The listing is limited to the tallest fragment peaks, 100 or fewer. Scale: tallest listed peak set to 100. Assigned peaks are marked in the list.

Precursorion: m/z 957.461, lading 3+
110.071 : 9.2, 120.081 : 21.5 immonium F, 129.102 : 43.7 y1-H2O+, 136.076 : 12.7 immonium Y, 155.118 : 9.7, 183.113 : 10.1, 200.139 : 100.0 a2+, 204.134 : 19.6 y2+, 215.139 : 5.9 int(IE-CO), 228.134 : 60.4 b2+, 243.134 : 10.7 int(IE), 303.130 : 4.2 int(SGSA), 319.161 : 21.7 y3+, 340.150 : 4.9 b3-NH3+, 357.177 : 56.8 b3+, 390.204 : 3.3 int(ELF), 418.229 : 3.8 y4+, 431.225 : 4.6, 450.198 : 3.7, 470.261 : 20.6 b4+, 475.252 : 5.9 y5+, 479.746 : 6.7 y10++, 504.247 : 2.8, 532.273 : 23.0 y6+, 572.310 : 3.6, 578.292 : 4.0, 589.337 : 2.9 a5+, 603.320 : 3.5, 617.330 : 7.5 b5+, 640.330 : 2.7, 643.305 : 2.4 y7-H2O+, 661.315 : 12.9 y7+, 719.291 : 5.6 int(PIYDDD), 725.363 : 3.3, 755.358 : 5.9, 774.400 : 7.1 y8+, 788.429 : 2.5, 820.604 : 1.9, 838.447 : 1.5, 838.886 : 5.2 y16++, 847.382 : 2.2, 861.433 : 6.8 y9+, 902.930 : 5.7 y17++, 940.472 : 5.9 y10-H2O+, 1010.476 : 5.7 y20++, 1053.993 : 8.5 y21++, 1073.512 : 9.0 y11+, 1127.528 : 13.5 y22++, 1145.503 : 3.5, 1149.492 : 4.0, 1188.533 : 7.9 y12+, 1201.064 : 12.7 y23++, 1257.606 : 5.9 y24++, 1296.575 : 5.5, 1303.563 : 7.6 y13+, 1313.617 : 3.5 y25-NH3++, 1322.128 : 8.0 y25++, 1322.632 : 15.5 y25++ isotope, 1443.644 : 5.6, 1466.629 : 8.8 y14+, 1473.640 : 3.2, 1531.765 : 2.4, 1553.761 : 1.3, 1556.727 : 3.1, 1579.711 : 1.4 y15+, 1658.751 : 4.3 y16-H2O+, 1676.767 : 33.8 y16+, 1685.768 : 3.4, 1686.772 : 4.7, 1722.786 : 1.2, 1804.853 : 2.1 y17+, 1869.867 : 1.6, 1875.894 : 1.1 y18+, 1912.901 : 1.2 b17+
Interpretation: NIELFFSGSAKPIYDDDPSLEGGVN[+0.9840]GK, probability 0.99
PTMs: deamidation on N25
Elemental formula: C128H192N30O45
Calculated monoisotopic mass: 2869.3658 Da
Intensity explained: 85%
Bonds covered: 23 of 26

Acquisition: The sample analysed here came from Homo sapiens. The proteins had been digested by trypsin. Fragmentation used: HCD.